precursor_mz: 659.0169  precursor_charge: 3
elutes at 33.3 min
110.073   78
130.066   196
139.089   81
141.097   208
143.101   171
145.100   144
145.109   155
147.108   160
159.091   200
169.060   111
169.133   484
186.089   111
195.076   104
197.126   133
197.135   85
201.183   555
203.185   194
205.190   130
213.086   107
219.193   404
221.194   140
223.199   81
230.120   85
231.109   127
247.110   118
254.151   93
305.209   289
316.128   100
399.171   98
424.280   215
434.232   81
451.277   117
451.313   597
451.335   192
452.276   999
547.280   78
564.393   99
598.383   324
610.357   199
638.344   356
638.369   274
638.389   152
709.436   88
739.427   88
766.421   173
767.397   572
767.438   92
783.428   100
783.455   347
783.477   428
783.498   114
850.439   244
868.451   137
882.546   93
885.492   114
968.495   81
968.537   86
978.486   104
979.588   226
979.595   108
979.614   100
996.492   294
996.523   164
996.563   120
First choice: (+304.21)-FWETQPVGQFK(+304.21), confident, 99%
Modified residues: an iTRAQ 8-plex tag on the N-terminus and an iTRAQ 8-plex tag on K11; Elemental formula: C80[13C]14H139N21[15N]2O23; Matched intensity: 39%; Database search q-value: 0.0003; Neutral mass: 1974.029 Da; Stretches of unproven order: G8-Q9
Fragment assignments: b1 452.28, y1 451.31, b3 767.40, y4 783.48, y2 598.38, b2 638.37, b4-H2O 850.44, y6 979.59, a1 424.28, W immonium 159.09, a2 610.36, b5 996.52, b4 868.45, b5-H2O 978.49, y5 882.55, int PVG 254.15

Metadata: The material is from Arachis hypogaea. Sample conditions: run type: fraction series; material: shell; extract: high-pH reversed-phase peptide fraction; itraq channels: mixed treatment conditions. Proteolytic enzyme: trypsin. MS instrument: TripleTOF 5600.